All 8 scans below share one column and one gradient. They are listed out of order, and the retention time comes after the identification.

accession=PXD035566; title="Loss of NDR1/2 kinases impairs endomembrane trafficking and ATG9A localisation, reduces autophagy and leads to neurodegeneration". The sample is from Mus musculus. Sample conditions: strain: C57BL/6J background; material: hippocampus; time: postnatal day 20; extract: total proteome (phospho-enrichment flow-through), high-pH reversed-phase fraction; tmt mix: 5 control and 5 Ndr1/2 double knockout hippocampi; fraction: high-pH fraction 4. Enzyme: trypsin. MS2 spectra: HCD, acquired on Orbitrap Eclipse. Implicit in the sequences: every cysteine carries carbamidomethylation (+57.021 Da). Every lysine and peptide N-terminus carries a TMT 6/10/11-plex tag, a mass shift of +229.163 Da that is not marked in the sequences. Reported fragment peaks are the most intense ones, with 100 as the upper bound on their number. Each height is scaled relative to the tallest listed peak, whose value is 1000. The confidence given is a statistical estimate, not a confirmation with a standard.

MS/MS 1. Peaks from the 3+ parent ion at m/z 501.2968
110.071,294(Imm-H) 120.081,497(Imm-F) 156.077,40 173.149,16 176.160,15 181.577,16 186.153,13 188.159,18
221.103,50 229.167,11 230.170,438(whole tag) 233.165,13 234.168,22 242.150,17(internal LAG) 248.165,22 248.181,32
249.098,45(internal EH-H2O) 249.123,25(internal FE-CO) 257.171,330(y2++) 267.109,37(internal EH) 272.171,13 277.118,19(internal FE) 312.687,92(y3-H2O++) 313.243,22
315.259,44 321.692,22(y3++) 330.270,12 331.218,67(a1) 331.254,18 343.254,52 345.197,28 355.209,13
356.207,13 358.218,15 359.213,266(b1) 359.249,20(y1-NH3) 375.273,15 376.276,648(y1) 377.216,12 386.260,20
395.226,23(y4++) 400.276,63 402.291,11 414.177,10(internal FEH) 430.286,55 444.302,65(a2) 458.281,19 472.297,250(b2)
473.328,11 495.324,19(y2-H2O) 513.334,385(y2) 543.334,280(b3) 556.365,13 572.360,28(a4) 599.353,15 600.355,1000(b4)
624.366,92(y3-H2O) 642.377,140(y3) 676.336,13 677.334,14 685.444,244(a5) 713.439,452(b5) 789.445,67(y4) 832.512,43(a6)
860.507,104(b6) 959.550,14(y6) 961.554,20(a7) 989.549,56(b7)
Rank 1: ELAGLFEHK
Probability correct: 99%
Retention time: 88.5 min

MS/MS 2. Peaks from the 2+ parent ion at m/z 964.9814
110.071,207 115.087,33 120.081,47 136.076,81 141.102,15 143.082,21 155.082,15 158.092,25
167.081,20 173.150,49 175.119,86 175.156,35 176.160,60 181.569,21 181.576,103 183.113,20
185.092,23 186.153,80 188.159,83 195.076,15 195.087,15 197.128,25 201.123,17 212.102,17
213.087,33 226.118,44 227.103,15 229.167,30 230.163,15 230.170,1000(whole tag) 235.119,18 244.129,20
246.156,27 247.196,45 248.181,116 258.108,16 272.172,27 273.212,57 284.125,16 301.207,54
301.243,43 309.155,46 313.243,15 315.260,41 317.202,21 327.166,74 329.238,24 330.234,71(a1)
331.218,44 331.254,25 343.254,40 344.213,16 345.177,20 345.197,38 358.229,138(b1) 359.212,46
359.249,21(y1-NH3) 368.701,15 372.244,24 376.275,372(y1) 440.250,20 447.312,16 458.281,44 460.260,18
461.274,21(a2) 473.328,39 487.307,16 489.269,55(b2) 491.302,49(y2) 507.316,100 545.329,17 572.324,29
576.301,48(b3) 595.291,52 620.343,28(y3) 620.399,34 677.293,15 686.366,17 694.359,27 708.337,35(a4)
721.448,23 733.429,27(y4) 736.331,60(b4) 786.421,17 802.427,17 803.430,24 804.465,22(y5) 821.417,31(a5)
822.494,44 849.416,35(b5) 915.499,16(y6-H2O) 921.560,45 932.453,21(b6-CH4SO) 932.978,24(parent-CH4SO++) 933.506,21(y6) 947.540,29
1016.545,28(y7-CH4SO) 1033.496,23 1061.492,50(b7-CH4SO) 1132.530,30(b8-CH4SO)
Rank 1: QMSCLM[+15.9949]EALEDK
Probability correct: 99%
Retention time: 103.9 min

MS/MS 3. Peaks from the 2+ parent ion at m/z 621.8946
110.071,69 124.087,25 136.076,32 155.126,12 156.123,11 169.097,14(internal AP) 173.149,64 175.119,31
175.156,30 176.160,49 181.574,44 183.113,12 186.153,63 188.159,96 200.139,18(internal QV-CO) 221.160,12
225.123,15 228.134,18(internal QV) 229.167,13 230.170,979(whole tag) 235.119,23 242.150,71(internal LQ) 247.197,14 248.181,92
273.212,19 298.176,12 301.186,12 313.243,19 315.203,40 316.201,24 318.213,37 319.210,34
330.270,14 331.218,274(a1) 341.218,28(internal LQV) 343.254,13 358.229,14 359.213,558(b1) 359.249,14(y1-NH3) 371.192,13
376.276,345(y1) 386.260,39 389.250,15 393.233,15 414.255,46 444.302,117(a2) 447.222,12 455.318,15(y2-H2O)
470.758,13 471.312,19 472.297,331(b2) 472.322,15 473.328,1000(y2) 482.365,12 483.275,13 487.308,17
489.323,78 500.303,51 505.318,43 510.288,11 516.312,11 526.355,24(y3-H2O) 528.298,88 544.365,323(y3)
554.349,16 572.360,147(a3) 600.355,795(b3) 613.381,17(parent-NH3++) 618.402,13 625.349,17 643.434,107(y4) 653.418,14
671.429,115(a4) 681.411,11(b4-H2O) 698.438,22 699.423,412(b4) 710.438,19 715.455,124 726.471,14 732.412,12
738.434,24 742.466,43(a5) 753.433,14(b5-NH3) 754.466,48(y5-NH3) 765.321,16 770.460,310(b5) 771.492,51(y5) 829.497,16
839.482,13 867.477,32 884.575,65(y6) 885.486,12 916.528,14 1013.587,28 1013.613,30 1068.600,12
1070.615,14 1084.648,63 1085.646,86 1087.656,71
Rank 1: ELQVAPK
Probability correct: 99%
Retention time: 56.3 min

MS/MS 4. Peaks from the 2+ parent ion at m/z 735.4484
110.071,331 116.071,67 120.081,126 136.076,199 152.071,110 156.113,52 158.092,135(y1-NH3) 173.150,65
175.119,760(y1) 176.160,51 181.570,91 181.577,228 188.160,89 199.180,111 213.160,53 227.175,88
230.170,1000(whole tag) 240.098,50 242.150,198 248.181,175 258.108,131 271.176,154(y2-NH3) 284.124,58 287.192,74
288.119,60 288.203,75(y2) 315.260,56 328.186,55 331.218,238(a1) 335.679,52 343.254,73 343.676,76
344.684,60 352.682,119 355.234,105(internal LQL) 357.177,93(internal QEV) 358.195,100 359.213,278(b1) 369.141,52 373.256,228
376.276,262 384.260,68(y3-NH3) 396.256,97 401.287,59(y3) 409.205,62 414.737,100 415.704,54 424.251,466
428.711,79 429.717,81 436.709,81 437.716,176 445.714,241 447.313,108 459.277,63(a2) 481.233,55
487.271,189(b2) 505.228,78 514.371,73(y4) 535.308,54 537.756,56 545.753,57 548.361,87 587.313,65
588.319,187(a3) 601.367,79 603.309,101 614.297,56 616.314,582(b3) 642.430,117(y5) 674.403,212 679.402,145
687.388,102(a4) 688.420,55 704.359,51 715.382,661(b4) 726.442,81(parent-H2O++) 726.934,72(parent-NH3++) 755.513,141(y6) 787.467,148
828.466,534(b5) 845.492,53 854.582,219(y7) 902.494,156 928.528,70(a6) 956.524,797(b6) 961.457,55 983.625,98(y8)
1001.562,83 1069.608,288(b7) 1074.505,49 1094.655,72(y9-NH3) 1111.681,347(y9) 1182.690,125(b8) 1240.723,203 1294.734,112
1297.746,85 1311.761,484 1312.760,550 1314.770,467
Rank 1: EQEVLQLLIR
Probability correct: 99%
Retention time: 130.7 min

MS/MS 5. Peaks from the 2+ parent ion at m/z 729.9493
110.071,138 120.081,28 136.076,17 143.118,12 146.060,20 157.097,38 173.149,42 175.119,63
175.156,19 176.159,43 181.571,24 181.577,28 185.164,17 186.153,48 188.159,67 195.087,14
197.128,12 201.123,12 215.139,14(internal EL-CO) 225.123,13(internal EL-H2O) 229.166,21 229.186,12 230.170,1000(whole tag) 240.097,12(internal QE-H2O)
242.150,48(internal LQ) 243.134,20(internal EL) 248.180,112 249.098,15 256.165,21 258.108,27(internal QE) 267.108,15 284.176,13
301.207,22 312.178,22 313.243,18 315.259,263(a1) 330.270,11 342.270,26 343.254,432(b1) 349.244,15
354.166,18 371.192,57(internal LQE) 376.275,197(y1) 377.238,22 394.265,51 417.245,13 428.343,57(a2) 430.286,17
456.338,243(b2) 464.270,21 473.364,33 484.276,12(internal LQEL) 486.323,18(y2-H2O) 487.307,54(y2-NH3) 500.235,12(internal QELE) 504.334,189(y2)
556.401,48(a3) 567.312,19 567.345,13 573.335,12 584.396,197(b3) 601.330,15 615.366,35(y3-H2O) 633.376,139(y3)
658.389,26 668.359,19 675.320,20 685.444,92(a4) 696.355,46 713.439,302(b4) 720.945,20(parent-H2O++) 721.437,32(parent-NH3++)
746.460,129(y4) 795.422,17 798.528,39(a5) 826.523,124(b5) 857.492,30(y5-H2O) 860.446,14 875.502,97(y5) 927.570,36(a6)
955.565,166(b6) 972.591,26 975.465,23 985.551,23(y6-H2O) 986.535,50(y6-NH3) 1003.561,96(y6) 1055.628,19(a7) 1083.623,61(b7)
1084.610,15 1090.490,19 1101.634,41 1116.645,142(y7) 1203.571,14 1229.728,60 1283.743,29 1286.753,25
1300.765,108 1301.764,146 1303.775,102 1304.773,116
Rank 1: LLQELEQK
Probability correct: 99%
Retention time: 108.0 min

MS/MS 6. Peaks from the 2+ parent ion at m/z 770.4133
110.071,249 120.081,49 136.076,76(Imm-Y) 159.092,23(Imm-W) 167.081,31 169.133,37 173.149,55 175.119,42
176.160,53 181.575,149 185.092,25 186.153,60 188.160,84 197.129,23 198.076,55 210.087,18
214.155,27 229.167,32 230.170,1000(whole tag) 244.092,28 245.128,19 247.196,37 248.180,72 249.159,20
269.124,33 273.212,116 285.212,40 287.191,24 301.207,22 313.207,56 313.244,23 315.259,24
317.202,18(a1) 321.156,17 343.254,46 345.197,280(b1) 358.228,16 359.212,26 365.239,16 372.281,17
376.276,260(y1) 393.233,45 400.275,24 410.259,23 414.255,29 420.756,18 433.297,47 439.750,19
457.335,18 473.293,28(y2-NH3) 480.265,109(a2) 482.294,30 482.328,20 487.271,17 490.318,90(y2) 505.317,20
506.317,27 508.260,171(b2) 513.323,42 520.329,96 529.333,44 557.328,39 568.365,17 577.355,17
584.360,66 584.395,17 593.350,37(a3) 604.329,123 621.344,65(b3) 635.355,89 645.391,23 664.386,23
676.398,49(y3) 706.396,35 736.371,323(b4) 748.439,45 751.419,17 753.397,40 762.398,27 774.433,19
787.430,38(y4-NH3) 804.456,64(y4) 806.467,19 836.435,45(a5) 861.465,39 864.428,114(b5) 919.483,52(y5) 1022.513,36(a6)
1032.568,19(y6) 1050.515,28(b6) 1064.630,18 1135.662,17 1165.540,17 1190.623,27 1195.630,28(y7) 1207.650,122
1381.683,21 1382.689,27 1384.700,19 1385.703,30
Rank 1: DYIDQWNK
Probability correct: 99%
Retention time: 86.7 min

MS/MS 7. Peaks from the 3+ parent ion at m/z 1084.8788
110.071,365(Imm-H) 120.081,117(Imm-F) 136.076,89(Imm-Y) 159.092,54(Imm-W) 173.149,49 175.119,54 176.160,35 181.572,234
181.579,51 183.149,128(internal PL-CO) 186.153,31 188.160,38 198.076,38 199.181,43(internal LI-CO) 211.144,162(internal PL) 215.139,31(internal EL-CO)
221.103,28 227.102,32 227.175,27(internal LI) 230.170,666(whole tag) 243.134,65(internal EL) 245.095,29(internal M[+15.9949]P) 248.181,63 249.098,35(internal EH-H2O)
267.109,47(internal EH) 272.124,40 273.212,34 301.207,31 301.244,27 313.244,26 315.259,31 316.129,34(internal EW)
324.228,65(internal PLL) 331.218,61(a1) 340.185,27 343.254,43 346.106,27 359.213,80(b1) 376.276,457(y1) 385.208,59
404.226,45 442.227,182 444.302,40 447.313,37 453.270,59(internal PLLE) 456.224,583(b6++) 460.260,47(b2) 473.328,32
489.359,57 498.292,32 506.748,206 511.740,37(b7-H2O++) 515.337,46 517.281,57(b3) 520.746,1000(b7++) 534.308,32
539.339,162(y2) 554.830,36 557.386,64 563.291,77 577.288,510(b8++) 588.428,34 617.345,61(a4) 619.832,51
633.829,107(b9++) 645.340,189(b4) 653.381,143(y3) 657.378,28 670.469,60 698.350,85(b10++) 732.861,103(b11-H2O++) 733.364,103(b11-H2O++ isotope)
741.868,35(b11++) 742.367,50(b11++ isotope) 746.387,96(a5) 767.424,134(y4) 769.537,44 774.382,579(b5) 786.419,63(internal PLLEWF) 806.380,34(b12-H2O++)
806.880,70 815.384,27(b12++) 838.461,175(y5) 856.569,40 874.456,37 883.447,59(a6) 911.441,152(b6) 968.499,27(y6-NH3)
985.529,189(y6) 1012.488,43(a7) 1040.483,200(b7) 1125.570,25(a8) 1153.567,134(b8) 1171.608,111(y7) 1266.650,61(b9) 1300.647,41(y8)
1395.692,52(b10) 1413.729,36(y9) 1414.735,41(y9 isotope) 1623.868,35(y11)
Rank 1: ETGQEHELIESM[+15.9949]PLLEWFANNYK
Probability correct: 99%
Retention time: 147.3 min

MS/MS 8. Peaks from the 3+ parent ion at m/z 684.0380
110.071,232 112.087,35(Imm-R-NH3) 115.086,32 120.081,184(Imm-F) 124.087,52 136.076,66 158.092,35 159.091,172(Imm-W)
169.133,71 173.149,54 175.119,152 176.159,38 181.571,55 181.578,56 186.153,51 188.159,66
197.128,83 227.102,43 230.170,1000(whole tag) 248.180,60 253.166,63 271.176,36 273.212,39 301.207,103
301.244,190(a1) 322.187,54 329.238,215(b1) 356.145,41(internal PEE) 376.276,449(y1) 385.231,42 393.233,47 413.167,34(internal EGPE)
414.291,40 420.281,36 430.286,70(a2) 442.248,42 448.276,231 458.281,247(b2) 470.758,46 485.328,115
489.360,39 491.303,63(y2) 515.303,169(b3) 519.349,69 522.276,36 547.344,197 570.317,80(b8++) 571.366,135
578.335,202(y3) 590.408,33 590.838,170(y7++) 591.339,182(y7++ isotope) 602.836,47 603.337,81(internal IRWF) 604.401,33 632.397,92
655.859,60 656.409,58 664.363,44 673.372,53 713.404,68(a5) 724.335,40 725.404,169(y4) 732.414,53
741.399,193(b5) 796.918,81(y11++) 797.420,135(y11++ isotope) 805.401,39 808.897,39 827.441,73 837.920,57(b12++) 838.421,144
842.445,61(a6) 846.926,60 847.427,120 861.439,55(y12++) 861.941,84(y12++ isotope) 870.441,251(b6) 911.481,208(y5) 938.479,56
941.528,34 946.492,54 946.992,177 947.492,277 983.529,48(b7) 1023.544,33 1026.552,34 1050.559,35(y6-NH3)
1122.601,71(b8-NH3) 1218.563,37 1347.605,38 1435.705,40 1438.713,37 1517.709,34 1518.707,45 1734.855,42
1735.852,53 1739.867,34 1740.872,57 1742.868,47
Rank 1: VEGPEEIRWFSDK
Probability correct: 99%
Retention time: 102.1 min